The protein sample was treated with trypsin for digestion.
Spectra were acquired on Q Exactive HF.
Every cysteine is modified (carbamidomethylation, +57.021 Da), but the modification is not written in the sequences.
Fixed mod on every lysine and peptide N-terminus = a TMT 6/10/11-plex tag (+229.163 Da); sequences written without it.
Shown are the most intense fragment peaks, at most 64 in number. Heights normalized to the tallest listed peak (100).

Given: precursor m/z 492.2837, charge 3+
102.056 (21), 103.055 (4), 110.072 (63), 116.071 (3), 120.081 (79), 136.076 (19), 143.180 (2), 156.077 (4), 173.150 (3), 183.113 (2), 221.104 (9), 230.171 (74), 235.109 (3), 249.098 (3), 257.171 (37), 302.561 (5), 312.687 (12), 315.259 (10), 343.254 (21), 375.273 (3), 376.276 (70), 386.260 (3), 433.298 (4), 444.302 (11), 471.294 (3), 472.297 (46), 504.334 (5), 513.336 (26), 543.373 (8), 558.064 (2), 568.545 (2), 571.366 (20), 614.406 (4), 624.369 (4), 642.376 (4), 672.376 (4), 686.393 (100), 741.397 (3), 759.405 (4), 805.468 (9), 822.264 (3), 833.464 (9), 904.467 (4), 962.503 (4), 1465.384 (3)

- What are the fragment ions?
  [(376.276, "y1+ +K"), (513.336, "y2+ +H"), (257.171, "y2++"), (642.376, "y3+ +E"), (904.467, "y5+ +DF"), (343.254, "b1+ +L"), (472.297, "b2+ +E"), (571.366, "b3+ +V"), (686.393, "b4+ +D"), (833.464, "b5+ +F"), (962.503, "b6+ +E"), (624.369, "y3-H2O+"), (312.687, "y3-H2O++"), (315.259, "a1+"), (444.302, "a2+"), (543.373, "a3+"), (805.468, "a5+"), (102.056, "Imm-E"), (110.072, "Imm-H"), (120.081, "Imm-F"), (230.171, "cleaved tag")]

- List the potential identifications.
  LEVDFEHK
Est. probability: 99%